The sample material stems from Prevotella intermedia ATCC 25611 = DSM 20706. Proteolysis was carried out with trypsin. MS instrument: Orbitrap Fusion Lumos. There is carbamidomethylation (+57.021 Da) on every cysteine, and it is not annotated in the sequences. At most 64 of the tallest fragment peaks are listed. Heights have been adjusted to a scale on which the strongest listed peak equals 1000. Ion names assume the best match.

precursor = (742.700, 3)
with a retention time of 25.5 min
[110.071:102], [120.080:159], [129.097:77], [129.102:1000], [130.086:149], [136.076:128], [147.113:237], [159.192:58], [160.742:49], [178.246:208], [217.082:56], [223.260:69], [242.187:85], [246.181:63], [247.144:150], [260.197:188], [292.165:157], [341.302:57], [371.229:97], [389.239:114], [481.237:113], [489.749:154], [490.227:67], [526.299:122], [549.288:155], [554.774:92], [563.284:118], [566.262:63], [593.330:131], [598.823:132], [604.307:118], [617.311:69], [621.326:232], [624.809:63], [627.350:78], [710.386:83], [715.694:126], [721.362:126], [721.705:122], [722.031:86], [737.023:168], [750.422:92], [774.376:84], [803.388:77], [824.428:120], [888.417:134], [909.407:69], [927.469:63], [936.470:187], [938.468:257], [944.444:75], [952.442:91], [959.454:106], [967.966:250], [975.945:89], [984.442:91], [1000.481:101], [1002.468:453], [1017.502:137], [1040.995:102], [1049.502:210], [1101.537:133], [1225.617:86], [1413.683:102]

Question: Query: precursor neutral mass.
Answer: The value is 2225.078 Da, the product of (m/z − 1.00728) and 3.

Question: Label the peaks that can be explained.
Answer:
- 147.113: y1 +K
- 260.197: y2 +L
- 389.239: y3 +E
- 526.299: y4 +H
- 627.350: y5 +T
- 774.376: y6 +M(ox)
- 888.417: y7 +N
- 1002.468: y8 +N
- 1101.537: y9 +V
- 624.809: y10++ +F
- 803.388: y13++ +KND
- 967.966: y16++ +SEI
- 1049.502: y17++ +Y
- 292.165: b2 +KY
- 621.326: b5 +SEI
- 489.749: b8++ +KND
- 563.284: b9++ +F
- 129.102: y1-H2O
- 130.086: y1-NH3
- 242.187: y2-H2O
- 371.229: y3-H2O
- 710.386: y6-CH4SO
- 824.428: y7-CH4SO
- 938.468: y8-CH4SO
- 1413.683: y12-CH4SO
- 959.454: y16-NH3++
- 1017.502: y17-CH4SO++
- 1040.995: y17-NH3++
- 490.227: b4-H2O
- 481.237: b8-NH3++
- 554.774: b9-NH3++
- 593.330: a5
- 737.023: precursor-NH3+++
- 217.082: internal SE
- 247.144: internal FV
- 110.071: H immonium
- 120.080: F immonium
- 136.076: Y immonium

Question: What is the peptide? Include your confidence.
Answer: KYSEIKNDFVNNM(ox)THELK, 0.99

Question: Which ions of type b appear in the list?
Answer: b2, b5, b8 and b9.